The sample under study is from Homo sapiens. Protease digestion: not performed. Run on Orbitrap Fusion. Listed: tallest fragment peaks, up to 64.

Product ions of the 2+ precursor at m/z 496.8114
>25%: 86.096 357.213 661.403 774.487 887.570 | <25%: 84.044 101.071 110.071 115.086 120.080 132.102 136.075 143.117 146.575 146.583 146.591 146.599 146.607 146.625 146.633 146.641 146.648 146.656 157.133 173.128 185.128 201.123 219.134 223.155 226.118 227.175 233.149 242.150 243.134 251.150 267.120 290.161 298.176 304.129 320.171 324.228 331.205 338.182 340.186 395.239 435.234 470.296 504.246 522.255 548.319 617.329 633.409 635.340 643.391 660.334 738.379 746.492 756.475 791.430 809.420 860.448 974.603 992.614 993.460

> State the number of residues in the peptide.
It has 9 residues.

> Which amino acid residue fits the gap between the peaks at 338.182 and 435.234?
The separation is 97.052, consistent with proline (P) at residue mass 97.053.

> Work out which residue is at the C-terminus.
S, serine.

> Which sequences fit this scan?
HLSPILLLS
Certainty: very high
Also possible: none

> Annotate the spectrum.
774.487	b7+
86.096	imm. L/I
661.403	b6+
887.570	b8+
548.319	b5+
251.150	b2+
219.134	y2+
201.123	y2-H2O+
338.182	b3+
110.071	imm. H
223.155	a2+
756.475	b7-H2O+
643.391	b6-H2O+
992.614	prec+
746.492	a7+
298.176	internal LSP
633.409	a6+
227.175	internal IL
324.228	internal PIL
331.205	b6++
320.171	b3-H2O+
435.234	b4+

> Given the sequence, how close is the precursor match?
From the calculated m/z, 496.8106, an error of +1.6 ppm follows.

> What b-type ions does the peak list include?
b2, b3, b4, b5, b6, b7 and b8.